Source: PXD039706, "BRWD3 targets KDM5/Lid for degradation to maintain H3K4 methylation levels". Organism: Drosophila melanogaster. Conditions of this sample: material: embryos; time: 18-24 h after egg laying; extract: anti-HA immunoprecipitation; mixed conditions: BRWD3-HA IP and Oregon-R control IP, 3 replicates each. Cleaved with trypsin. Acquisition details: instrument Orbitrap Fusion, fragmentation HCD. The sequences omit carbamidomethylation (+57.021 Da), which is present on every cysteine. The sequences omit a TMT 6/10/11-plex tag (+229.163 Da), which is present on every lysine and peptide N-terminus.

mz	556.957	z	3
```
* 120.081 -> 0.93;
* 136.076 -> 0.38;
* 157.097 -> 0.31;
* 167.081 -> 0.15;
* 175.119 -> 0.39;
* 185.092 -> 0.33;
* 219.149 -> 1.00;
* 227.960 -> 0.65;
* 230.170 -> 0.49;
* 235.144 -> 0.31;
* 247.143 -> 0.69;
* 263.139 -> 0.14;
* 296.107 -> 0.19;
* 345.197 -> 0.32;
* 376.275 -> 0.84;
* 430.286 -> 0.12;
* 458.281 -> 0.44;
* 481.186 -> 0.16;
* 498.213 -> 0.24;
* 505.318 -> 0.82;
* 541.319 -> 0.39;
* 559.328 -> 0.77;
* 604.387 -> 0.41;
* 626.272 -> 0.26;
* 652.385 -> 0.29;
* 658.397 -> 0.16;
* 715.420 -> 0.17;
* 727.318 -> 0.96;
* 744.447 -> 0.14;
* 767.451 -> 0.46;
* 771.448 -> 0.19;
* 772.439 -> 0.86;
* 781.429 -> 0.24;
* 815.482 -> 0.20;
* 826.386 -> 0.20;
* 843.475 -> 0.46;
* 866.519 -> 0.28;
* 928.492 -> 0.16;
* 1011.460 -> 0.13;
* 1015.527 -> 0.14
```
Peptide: DLTVGGAVTQCYR
Confidence: 0.99
Modifications: only the fixed ones; Formula: C68[13C]4H118N19[15N]O23S; Monoisotopic mass: 1667.8504 Da; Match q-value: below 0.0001; Protein match: Large ribosomal subunit protein eL20 (RpL18A, P41093); Protein positions: 99-111; Protein's organism: Drosophila melanogaster
Fragment matches: 136.076: immonium Y; 157.097: internal VG; 175.119: y1; 230.170: whole tag; 345.197: b1; 430.286: a2; 458.281: b2; 481.186: y3-NH3; 498.213: y3; 541.319: b3-H2O; 559.328: b3; 626.272: y4; 658.397: b4; 715.420: b5; 727.318: y5; 744.447: a6; 772.439: b6; 815.482: a7; 826.386: y6; 843.475: b7; 1011.460: y9